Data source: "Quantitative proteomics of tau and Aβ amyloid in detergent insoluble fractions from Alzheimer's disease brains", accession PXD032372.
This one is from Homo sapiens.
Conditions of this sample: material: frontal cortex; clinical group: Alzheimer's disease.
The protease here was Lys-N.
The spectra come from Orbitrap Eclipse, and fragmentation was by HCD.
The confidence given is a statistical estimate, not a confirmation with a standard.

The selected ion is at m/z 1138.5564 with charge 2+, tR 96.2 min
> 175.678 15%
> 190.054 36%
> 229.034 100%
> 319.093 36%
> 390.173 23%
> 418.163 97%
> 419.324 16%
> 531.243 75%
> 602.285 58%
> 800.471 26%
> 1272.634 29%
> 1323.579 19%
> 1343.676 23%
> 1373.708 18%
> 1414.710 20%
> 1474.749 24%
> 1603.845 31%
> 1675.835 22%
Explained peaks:
ion	m/z
y7	800.471
y11	1272.634
y12	1373.708
y13	1474.749
b1	190.054
b2	319.093
b3	418.163
b4	531.243
b5	602.285
a3	390.173
Call: [Acetyl]-M[Oxidation]EVLAAETTSQQERLQAIAE (very likely)
Modified residues: acetylation on the N-terminus and oxidation on M1 | Monoisotopic mass: 2275.1002 Da | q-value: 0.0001 | Protein match: Paralemmin-1 (PALM, O75781) | Neutral mass: 2275.098 Da | Order not shown by the fragments: A6-E7, S10-E13, R14-E20